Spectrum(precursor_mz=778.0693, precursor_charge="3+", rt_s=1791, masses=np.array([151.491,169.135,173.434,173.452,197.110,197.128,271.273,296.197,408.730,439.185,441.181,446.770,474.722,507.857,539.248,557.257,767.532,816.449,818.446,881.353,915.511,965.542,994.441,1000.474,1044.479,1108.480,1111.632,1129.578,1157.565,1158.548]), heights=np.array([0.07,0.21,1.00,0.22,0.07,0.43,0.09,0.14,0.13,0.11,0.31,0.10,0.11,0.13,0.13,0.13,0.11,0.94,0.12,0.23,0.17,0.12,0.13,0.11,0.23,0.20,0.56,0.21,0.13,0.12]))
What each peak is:
  816.449 y8
  408.730 y8^2+
  915.511 y9
  1111.632 y11
  881.353 b7
  441.181 b7^2+
  994.441 b8
  1108.480 b9
  1044.479 b9-CH4SO
  1157.565 b10-CH4SO
  296.197 int(PVV)
  557.257 int(PGSESV)
Hits:
  ARETM(ox)M(ox)ELNIPVVPGSESVLK, 0.90
Modifications: oxidation on M5 and oxidation on M6 | Precursor mass error: +2.0 ppm | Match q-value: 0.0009 | Protein: Biotin carboxylase (accC, Q187P8) | Species: Clostridioides difficile

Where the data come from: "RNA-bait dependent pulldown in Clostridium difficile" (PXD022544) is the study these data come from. organism=Clostridioides difficile 630. The sample: strain: 630; material: cell lysate; extract: RNA-bait pull-down eluate (streptavidin beads). The protein sample was treated with trypsin for digestion. Spectra were recorded on Orbitrap Fusion using HCD fragmentation.